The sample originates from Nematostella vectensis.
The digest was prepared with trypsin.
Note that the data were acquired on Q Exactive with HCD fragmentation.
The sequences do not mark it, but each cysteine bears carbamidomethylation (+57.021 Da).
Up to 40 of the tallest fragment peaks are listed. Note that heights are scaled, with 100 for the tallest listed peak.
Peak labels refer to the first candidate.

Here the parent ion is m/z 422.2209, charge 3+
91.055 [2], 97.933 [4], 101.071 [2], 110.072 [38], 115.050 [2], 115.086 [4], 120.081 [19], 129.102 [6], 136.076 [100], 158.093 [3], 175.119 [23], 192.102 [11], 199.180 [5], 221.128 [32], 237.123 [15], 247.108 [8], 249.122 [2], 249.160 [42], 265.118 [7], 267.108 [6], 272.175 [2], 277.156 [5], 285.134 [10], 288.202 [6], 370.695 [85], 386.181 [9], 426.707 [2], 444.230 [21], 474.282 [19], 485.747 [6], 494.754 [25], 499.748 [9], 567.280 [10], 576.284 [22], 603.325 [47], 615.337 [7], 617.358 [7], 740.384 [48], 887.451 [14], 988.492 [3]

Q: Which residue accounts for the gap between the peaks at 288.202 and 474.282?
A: Subtraction gives 186.080, which matches the residue mass of tryptophan (W) (186.079).

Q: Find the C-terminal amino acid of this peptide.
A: R = arginine.

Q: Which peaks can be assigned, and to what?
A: 175.119 (y1+ +R), 288.202 (y2+ +I), 474.282 (y3+ +W), 603.325 (y4+ +E), 740.384 (y5+ +H), 370.695 (y5++), 887.451 (y6+ +F), 444.230 (y6++), 988.492 (y7+ +T), 494.754 (y7++), 576.284 (y8++ +Y), 277.156 (b2+ +LY), 158.093 (y1-NH3+), 485.747 (y7-H2O++), 567.280 (y8-H2O++), 249.160 (a2+), 221.128 (int(TF-CO)), 237.123 (int(YT-CO)), 247.108 (int(YT-H2O)), 249.122 (int(TF)), 265.118 (int(YT)), 267.108 (int(HE)), 285.134 (int(FH)), 386.181 (int(TFH)), 110.072 (imm H), 120.081 (imm F), 136.076 (imm Y)

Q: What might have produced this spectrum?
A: LYTFHEWIR, probability 0.99

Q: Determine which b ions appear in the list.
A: b2.

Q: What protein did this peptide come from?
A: Leucine--tRNA ligase (NEMVEDRAFT_v1g107236, A7S771), residues 29 to 37.

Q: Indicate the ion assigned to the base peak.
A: m/z 136.076 corresponds to imm Y, i.e. the immonium ion of tyrosine.

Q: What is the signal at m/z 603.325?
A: Assignment for m/z 603.325: y4+, i.e. the last 4 residues (EWIR), charge 1+.